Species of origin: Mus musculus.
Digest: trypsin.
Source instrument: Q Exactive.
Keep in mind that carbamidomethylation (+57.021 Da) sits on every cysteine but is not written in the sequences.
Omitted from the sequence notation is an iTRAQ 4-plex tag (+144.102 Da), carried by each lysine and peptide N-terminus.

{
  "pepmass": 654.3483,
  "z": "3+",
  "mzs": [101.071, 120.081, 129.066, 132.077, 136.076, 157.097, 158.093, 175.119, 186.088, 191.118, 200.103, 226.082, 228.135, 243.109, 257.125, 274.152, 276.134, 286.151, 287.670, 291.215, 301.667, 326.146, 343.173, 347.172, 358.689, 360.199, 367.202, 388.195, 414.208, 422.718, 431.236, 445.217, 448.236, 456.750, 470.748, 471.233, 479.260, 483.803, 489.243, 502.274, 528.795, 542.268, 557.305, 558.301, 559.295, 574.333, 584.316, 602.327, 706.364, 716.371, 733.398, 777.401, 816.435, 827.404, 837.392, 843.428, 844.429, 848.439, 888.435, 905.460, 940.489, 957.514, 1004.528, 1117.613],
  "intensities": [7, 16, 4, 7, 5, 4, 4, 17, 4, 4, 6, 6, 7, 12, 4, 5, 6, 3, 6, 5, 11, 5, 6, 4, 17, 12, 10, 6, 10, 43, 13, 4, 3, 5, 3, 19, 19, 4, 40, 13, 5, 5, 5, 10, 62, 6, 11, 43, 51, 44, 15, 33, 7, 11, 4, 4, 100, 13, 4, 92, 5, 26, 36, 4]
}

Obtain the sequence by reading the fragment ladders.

The precursor appears at m/z 654.3483 with charge 3+; its neutral mass is 1960.023 Da.

y ions: C-terminus first, starting mass water plus a proton (19.018):
y1 175.119: +156.101 = R
y3 360.199: +185.080 = a gap, perhaps A + N, or G + Q
y4 431.236: +71.037 = A
y5 502.274: +71.038 = A
y6 559.295: +57.021 = G
y7 706.364: +147.069 = F
y8 777.401: +71.037 = A
y9 848.439: +71.038 = A
y10 905.460: +57.021 = G
y11 1004.528: +99.068 = V
y12 1117.613: +113.085 = L/I
Subtracting the last y ion from MH+: 843.42 = a gap of unknown composition

b ions, from the N-terminus, starting at a proton (1.007):
b1 274.152: +273.145 = E with the terminal +144.10
b2 388.195: +114.043 = N
b3 489.243: +101.048 = T
b4 602.327: +113.084 = L/I
b5 716.371: +114.044 = N
b6 844.429: +128.058 = Q
b7 957.514: +113.085 = L/I

So far the sequence reads ENTLNQLVGAAFGAA[185.080 Da]R, with masses in place of the unread parts. I and L are not distinguished.

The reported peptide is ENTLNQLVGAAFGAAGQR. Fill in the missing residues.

- GQ: calculated 185.080, observed 185.080
The peptide's calculated mass is 1960.025 Da.

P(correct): 99%
Fragment matches: [(101.071, "imm(Q)"), (120.081, "imm(F)"), (129.066, "int(GA)"), (157.097, "int(VG)"), (158.093, "y1-NH3"), (175.119, "y1"), (186.088, "int(GQ)"), (200.103, "int(GAA)"), (228.135, "int(LN)"), (243.109, "int(NQ)"), (257.125, "int(AGQ)"), (274.152, "b1"), (276.134, "int(AFG)"), (286.151, "y2-NH3"), (343.173, "y3-NH3"), (347.172, "int(GAAF)"), (360.199, "y3"), (388.195, "b2"), (414.208, "y4-NH3"), (431.236, "y4"), (471.233, "b3-H2O"), (489.243, "b3"), (502.274, "y5"), (542.268, "y6-NH3"), (559.295, "y6"), (574.333, "a4"), (584.316, "b4-H2O"), (602.327, "b4"), (706.364, "y7"), (716.371, "b5"), (777.401, "y8"), (816.435, "a6"), (827.404, "b6-NH3"), (844.429, "b6"), (848.439, "y9"), (888.435, "y10-NH3"), (905.460, "y10"), (940.489, "b7-NH3"), (957.514, "b7"), (1004.528, "y11"), (1117.613, "y12")]